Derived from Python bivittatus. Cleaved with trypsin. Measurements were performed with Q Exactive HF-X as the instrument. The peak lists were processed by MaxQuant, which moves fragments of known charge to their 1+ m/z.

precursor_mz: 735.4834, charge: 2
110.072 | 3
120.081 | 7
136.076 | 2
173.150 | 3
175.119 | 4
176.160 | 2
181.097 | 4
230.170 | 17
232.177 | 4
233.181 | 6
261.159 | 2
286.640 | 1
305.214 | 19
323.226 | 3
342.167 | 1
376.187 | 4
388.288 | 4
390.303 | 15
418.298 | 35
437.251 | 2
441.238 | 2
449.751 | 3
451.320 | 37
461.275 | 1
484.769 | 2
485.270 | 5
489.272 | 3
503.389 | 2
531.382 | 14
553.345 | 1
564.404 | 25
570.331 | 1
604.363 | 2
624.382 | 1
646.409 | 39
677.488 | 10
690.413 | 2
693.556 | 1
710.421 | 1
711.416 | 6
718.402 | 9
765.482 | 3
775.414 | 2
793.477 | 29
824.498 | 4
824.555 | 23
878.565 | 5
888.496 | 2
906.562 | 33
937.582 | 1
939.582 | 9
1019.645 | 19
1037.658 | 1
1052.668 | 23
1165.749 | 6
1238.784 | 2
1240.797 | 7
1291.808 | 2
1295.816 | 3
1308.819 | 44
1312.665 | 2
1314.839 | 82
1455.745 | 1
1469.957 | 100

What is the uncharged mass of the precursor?
Multiplying (m/z − 1.00728) by 2 gives a neutral mass of 1468.952 Da.

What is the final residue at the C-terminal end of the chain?
That is lysine (K).

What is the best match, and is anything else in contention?
1. [TMTpro]-ILDFILK[TMTpro] [0.99]

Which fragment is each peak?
{"y(1) +K[TMTpro]": 451.32, "y(2) +L": 564.40, "y(3) +I": 677.49, "y(4) +F": 824.56, "y(5) +D": 939.58, "y(6) +L": 1052.67, "b(1) +[TMTpro]-I": 418.30, "b(2) +L": 531.38, "b(3) +D": 646.41, "b(4) +F": 793.48, "b(5) +I": 906.56, "b(6) +L": 1019.65, "a(1)": 390.30, "a(2)": 503.39, "a(4)": 765.48, "a(5)": 878.57, "precursor": 1469.96, "internal FI": 261.16, "internal LDF": 376.19, "internal LDFI": 489.27, "F immonium": 120.08, "whole tag": 305.21}

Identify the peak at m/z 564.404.
What appears at m/z 564.404 is y(2), namely the last 2 residues (LK), charge 1+.

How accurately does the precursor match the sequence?
The error is +0.6 ppm, given a calculated m/z of 735.4830.

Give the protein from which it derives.
Nuclear pore complex protein Nup205 (NUP205, A0A9F2R7A7), residues 1111 to 1117.